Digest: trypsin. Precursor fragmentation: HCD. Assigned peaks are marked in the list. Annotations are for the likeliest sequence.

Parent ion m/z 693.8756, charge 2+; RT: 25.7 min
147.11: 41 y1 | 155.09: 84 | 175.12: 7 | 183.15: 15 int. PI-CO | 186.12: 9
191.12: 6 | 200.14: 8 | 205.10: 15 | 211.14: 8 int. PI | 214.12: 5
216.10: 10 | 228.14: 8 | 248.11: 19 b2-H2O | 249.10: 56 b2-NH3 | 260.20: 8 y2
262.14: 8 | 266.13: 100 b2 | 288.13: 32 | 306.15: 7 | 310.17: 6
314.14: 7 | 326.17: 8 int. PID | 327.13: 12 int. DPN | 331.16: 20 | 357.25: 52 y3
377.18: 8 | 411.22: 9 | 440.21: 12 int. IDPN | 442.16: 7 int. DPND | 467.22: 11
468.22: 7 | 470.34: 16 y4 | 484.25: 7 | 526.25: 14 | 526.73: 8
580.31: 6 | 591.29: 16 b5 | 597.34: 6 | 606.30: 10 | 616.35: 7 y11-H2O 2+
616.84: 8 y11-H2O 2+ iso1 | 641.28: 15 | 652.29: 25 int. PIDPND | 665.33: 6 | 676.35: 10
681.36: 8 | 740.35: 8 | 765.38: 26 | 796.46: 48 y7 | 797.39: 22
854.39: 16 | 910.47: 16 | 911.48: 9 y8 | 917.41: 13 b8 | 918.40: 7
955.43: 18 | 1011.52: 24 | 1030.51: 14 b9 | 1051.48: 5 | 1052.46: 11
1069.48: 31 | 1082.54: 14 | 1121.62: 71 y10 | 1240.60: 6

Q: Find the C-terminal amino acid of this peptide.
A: K, lysine.

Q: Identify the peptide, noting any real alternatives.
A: HQPIDPNDIPLK (99%)
Another precursor seems to contribute: FGINTNVDDTYK, charge 2, m/z 693.83; its peaks: b2 205.10, y3 411.22, y5 641.28, y6 740.35, y7 854.39, y8 955.43, y9 1069.48